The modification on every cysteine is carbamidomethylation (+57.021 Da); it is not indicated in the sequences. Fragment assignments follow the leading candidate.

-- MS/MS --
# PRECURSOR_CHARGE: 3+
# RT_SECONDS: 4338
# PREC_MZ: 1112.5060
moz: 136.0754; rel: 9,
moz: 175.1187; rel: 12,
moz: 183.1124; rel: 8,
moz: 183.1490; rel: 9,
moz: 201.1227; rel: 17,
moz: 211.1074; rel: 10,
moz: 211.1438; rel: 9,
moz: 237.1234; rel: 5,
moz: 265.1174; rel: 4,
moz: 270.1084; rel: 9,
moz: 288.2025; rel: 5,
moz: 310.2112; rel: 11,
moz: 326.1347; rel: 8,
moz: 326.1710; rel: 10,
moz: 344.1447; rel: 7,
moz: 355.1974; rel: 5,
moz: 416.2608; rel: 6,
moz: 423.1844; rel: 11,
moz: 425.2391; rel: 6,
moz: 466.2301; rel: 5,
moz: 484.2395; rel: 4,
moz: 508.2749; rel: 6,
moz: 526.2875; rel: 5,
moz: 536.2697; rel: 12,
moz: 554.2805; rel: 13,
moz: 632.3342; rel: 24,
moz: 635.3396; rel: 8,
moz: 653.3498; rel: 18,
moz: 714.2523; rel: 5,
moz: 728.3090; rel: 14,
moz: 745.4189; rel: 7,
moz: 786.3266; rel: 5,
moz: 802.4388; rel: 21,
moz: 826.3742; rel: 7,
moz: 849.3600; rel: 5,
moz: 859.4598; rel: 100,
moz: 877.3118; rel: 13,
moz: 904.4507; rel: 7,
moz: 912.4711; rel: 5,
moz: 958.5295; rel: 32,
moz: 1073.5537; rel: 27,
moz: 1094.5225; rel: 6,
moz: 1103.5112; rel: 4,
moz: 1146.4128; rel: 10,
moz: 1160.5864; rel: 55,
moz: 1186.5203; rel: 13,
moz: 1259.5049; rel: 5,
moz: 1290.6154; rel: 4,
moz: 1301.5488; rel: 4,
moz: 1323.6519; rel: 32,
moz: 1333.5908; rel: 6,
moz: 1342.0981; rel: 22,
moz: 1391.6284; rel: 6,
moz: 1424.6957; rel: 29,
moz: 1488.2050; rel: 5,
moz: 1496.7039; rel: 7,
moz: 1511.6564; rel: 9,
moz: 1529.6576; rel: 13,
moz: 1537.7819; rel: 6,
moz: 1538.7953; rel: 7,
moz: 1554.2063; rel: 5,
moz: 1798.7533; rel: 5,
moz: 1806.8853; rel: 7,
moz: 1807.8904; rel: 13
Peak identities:
859.46 → y8
1160.59 → y11
1323.65 → y12
958.53 → y9
1424.70 → y13
1073.55 → y10
632.33 → y5
1342.10 → y24^2
802.44 → y7
653.35 → b6
201.12 → a2
554.28 → b5
1529.66 → b13
1807.89 → y17 isotope
175.12 → y1
536.27 → b5-H2O
310.21 → internal PLV
423.18 → b4-H2O
326.17 → internal DPL
211.11 → b2-H2O
270.11 → internal DPG
211.14 → internal PL
136.08 → Imm-Y
1511.66 → b13-H2O
183.15 → internal PL-CO
635.34 → b6-H2O
326.13 → b3-H2O
1806.89 → y17
1496.70 → y27^2
745.42 → y6
1538.80 → y14 isotope
344.14 → b3
1537.78 → y14
425.24 → internal VDPL
416.26 → y3
1333.59 → y24-NH3^2
1391.63 → y25^2
1554.21 → y28^2
288.20 → y2
1798.75 → b16
526.29 → a5
237.12 → internal TY-CO
265.12 → internal TY
484.24 → internal PGDIT
Match: EVDPLVYNMSHEDPGDITYSDVGGLSEQIR (strong, 90%)
Modifications: none; Elemental formula: C143H219N37O53S; Theoretical neutral mass: 3334.5300 Da; Matched intensity: 83%; Bonds covered: 18 of 29; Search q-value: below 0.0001

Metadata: This one is from Actinia fragacea. The sample: material: nematocysts; extract: SDT buffer protein extract, trypsin digest. Cleavage enzyme: trypsin. Instrument used: Q Exactive HF.